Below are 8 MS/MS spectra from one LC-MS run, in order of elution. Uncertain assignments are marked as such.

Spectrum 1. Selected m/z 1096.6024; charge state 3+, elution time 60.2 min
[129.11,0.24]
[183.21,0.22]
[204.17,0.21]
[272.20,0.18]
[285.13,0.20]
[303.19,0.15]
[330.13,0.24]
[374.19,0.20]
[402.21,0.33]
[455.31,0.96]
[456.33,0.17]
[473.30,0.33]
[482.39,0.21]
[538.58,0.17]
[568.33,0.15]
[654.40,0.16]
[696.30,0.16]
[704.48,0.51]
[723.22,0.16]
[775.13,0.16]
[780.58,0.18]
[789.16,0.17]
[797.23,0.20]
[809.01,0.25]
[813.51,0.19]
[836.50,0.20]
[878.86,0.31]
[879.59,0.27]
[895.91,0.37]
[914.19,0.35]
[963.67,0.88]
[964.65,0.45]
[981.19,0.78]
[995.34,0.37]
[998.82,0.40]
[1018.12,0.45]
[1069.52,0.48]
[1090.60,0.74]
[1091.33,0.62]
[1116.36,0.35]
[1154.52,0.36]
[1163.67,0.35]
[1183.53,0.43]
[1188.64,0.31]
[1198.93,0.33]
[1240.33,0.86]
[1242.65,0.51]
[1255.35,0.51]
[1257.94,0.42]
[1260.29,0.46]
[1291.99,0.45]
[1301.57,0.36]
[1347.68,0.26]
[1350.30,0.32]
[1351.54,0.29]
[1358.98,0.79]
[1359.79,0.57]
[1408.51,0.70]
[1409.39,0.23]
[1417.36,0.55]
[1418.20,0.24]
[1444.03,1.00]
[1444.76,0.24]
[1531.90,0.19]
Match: STNVAVDSGGGLLKPTVASQNQSLPVAKLPPNK (prob. 90%)
PTMs: none | Monoisotopic mass: 3286.7885 Da | Taxon: Mus musculus | Order taken from the database: S1-N3, G9-K14, P15-T16, V17-N21, S23-L24, P25-A27, P30-K33
Explained peaks: 129.11 y1-H2O, 285.13 b3-H2O or y5++, 303.19 b3, 374.19 a4, 402.21 b4, 455.31 y4, 456.33 y4 M+1, 473.30 b5, 482.39 y9++, 568.33 y5, 696.30 y6, 813.51 b9-H2O, 895.91 y17++, 963.67 y9, 964.65 y9 M+1, 995.34 y19++, 998.82 b21++, 1090.60 precursor-H2O+++, 1163.67 y11, 1257.94 y25++, 1291.99 y12, 1301.57 y26++, 1358.98 y27++, 1408.51 y28++, 1417.36 b29++, 1444.03 y29++

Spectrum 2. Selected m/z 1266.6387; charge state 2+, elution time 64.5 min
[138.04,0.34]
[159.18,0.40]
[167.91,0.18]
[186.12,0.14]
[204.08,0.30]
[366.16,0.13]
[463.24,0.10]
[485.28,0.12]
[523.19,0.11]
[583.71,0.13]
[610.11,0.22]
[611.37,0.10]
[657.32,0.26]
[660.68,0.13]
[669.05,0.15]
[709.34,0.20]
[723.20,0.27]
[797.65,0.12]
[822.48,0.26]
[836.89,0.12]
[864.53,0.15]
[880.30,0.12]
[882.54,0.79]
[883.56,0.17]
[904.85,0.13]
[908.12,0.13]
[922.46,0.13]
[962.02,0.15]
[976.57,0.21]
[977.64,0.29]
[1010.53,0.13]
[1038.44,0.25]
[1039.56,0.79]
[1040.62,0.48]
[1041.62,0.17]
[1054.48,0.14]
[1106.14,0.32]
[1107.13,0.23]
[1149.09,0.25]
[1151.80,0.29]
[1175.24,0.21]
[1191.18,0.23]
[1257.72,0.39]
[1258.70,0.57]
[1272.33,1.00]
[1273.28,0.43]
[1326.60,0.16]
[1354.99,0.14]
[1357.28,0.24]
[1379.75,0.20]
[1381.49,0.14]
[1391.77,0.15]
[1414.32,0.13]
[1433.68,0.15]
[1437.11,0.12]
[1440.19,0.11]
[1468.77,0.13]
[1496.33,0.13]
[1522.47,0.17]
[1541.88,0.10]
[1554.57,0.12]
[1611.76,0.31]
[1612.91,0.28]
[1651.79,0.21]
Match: LADYFIVVGYDHEKPAGPGEGLGK (prob. 90%)
PTMs: none | Monoisotopic mass: 2531.2696 Da | Taxon: Mus musculus | Order taken from the database: L1-Y4, D11-E13, P15-G17, P18-L22, G23-K24
Explained peaks: 186.12 y2-H2O, 204.08 y2, 463.24 b4, 485.28 y5-H2O, 610.11 b5, 657.32 y7, 723.20 b6, 822.48 b7, 882.54 y10, 883.56 y10 M+1, 962.02 y19++, 1010.53 y11, 1257.72 precursor-H2O++, 1391.77 y14, 1554.57 y15, 1611.76 y16, 1612.91 y16 M+1

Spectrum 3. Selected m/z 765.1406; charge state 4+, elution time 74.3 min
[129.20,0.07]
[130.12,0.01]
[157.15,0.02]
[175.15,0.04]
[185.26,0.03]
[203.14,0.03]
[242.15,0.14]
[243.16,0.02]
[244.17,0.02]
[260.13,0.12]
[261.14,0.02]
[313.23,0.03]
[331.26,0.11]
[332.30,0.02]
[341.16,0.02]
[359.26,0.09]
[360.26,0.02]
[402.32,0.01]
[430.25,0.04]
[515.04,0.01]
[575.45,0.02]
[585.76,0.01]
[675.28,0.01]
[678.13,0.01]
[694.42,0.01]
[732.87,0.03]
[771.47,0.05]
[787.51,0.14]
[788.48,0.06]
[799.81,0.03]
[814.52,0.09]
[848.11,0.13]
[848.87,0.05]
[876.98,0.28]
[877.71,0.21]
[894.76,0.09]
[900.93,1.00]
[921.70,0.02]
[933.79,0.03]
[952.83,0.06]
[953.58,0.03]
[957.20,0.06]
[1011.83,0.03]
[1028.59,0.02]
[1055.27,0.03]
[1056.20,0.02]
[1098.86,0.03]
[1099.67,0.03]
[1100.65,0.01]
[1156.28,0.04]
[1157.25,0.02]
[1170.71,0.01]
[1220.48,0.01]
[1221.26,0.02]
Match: DSGVASTEDSSSSHITAAALAAKIPDSIISR (prob. 99%)
PTMs: none | Monoisotopic mass: 3056.5262 Da | Taxon: Mus musculus | Order taken from the database: D1-S2, S12-I15, T16-L20, K23-I24, P25-D26, S27-R31
Explained peaks: 203.14 b2, 242.15 b3-H2O, 260.13 b3, 331.26 a4, 359.26 b4, 360.26 b4 M+1, 430.25 b5, 575.45 y5, 732.87 y22+++, 787.51 y7, 788.48 y7 M+1, 799.81 y16++, 814.52 y24+++, 848.11 y25+++, 876.98 y26+++, 900.93 y27+++, 1011.83 y20++, 1028.59 y9, 1055.27 y21++, 1098.86 y22++, 1099.67 y10, 1100.65 y10 M+1, 1156.28 y23++, 1170.71 y11

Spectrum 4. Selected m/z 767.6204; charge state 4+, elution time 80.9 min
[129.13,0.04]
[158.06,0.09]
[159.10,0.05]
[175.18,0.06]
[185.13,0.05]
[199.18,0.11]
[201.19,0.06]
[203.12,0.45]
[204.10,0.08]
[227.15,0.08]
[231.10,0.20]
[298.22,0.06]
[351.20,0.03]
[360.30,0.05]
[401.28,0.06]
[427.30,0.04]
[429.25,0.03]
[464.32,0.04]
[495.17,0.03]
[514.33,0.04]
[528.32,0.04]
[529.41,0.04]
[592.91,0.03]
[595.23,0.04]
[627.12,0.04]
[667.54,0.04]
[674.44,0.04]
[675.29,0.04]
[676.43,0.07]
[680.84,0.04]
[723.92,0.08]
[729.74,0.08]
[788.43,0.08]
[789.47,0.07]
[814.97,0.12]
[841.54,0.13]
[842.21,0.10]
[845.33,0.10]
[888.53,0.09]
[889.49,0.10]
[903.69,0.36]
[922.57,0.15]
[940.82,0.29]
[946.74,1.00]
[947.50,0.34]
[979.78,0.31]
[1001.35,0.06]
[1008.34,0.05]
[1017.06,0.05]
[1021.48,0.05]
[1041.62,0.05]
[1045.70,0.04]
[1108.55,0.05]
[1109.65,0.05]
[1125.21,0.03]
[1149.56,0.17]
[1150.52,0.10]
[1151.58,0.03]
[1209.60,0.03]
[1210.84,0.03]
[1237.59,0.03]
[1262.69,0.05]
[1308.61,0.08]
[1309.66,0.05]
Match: MVESVFRNFDVDGDGHISQEEFQIIR (prob. 90%)
PTMs: none | Monoisotopic mass: 3066.4505 Da | Taxon: Mus musculus | Order taken from the database: M1-V2, S4-D12, G13-H16, S18-E21
Explained peaks: 158.06 y1-NH3, 175.18 y1, 201.19 y3++, 203.12 a2, 231.10 b2, 360.30 b3, 401.28 y3, 429.25 b4-H2O, 528.32 b5-H2O, 529.41 y4, 675.29 b6-H2O, 676.43 y5, 788.43 y6-NH3, 814.97 y14++, 903.69 b16++ or y23+++, 940.82 y24-H2O+++ or y24-NH3+++, 946.74 y24+++, 979.78 y17++ or y25+++, 1149.56 y9, 1150.52 y9 M+1, 1262.69 y10

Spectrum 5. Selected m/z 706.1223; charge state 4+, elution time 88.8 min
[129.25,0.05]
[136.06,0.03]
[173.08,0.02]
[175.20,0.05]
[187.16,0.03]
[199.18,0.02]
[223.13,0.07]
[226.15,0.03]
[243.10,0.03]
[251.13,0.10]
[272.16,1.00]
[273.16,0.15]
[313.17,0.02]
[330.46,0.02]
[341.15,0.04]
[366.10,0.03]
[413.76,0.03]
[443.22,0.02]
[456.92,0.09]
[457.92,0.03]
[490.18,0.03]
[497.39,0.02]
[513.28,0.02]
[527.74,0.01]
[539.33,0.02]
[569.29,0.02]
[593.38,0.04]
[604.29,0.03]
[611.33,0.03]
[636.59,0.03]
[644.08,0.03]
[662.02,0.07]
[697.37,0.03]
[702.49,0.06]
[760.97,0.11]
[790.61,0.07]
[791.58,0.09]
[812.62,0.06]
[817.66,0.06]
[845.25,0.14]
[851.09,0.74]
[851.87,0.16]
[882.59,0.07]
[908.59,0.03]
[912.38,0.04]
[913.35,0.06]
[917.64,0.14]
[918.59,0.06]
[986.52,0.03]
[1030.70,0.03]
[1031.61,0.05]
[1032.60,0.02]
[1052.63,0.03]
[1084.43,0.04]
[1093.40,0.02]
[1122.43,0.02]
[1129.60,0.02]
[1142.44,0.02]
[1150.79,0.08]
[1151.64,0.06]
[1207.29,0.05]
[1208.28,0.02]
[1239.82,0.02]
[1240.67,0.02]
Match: HLDFESQQVHTVVLEALNKFVDPR (prob. 99%)
PTMs: none | Monoisotopic mass: 2820.4559 Da | Taxon: Mus musculus | Order taken from the database: H1-L2, E5-V9, T11-V13, E15-A16, L17-D22
Explained peaks: 175.20 y1, 223.13 a2, 251.13 b2, 272.16 y2, 366.10 b3, 513.28 b4, 611.33 b10++, 760.97 b13++, 817.66 b14++, 845.25 b22-NH3+++ or b22-H2O+++, 851.09 b22+++, 917.64 b16++, 1084.43 b9

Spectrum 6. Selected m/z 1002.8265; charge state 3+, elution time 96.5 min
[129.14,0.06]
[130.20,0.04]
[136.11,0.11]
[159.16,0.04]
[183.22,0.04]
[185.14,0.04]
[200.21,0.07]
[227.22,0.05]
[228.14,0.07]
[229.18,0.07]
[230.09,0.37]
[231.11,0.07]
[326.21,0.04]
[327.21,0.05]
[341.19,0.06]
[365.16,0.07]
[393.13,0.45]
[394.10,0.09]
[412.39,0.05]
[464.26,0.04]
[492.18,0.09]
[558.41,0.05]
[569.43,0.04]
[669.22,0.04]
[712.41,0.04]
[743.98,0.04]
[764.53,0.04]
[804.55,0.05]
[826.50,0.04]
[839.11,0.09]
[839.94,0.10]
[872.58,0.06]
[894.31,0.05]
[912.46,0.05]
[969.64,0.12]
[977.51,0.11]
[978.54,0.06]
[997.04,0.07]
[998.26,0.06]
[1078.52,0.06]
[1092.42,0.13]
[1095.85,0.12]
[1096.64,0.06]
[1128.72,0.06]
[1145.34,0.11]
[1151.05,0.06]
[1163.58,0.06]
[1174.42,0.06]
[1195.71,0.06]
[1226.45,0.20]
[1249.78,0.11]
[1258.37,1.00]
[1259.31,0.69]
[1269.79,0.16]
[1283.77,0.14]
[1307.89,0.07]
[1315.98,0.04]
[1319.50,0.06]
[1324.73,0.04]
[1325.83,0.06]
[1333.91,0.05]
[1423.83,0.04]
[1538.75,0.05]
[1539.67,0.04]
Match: unassigned

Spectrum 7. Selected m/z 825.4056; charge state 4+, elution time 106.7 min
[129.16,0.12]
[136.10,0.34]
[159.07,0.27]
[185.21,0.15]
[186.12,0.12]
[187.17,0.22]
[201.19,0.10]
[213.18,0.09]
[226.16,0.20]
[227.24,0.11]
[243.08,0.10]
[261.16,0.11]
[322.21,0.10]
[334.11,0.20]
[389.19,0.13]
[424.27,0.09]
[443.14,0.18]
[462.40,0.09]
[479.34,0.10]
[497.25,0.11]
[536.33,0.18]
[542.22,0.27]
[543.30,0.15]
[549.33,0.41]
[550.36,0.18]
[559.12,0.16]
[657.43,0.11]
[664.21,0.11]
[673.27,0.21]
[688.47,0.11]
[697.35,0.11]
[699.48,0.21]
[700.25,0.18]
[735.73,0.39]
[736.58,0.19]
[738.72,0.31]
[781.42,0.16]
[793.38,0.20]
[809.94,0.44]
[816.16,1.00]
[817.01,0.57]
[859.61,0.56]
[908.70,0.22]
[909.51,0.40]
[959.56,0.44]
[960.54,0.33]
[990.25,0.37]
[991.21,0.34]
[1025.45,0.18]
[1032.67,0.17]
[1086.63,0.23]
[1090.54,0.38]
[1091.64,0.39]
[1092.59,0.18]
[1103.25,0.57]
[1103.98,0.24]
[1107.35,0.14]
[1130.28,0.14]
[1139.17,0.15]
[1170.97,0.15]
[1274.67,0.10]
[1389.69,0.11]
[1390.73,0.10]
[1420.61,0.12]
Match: SVFYVGQLEAPQYVVSCDGAVHVWDPFTGK (prob. 90%)
PTMs: none | Monoisotopic mass: 3297.5805 Da | Taxon: Mus musculus | Order taken from the database: S1-V2, V5-Q7, L8-A10, P11-Q12, Y13-V14, S16-D18, G19-V21, H22-W24, P26-K30
Explained peaks: 129.16 y1-H2O, 136.10 imm. Y, 159.07 imm. W, 187.17 b2, 334.11 b3, 479.34 b4-H2O, 497.25 b4, 549.33 y5, 550.36 y5 M+1, 657.43 y12++, 664.21 y6, 735.73 y20+++, 781.42 b7, 809.94 y15++, 859.61 y16++, 990.25 y18++, 1086.63 y9, 1103.25 y20++, 1107.35 b21++

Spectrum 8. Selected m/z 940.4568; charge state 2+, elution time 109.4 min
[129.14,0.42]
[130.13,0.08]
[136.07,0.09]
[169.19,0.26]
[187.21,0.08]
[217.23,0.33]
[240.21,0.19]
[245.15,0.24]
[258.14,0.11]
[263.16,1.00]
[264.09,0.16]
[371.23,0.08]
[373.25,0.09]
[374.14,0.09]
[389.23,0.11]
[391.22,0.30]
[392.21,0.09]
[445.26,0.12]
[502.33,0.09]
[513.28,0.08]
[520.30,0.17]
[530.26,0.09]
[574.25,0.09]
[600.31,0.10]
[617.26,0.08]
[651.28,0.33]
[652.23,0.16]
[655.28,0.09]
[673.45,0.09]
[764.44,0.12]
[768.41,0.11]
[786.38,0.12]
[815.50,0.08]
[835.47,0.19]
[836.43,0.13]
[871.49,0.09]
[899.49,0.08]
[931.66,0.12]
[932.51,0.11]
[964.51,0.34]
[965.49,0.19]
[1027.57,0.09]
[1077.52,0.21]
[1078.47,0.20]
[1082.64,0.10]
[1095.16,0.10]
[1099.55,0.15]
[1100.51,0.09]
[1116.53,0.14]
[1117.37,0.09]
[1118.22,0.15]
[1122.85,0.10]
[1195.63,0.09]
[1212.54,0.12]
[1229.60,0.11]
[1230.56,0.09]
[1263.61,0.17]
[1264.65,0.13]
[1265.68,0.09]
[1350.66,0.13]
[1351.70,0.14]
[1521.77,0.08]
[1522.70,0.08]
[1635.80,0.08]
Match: LMNGNSWIEALMEKPF (prob. 99%)
PTMs: none | Monoisotopic mass: 1878.9008 Da | Taxon: Mus musculus | Order taken from the database: L1-M2, G4-N5, P15-F16
Explained peaks: 187.21 y3-H2O++, 217.23 a2, 245.15 b2, 263.16 y2, 373.25 y3-H2O, 391.22 y3, 392.21 y3 M+1, 502.33 a5 or y4-H2O, 513.28 b5-NH3, 520.30 y4, 530.26 b5, 600.31 b6-NH3, 617.26 b6, 651.28 y5, 652.23 y5 M+1, 764.44 y6, 786.38 b7-NH3, 835.47 y7, 836.43 y7 M+1, 899.49 b8-NH3, 931.66 precursor-H2O++, 964.51 y8, 965.49 y8 M+1, 1027.57 b9-H2O, 1077.52 y9, 1099.55 b10-NH3, 1100.51 b10-NH3 M+1, 1116.53 b10, 1117.37 b10 M+1, 1212.54 b11-NH3, 1229.60 b11, 1230.56 b11 M+1, 1263.61 y10, 1264.65 y10 M+1, 1350.66 y11, 1521.77 y13, 1522.70 y13 M+1, 1635.80 y14

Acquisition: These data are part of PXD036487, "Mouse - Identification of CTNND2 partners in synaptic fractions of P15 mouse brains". The analysed material came from Mus musculus. Brain subcellular fractionation gave CHAPS-solubilised synaptic membranes; co-IP used anti-CTNND2 or IgG cross-linked to protein G magnetic beads; on-bead trypsin/LysC digestion; C18 StageTip desalting; LC-MS/MS on an Orbitrap Fusion. Conditions of this sample: strain: Swiss; material: brain synaptic membrane fraction; time: postnatal day 15. Digestion enzyme: trypsin. The peptide ions were fragmented by HCD; the mass spectrometer was Orbitrap Fusion. Low-resolution MS/MS; allow 0.5 m/z on fragment masses.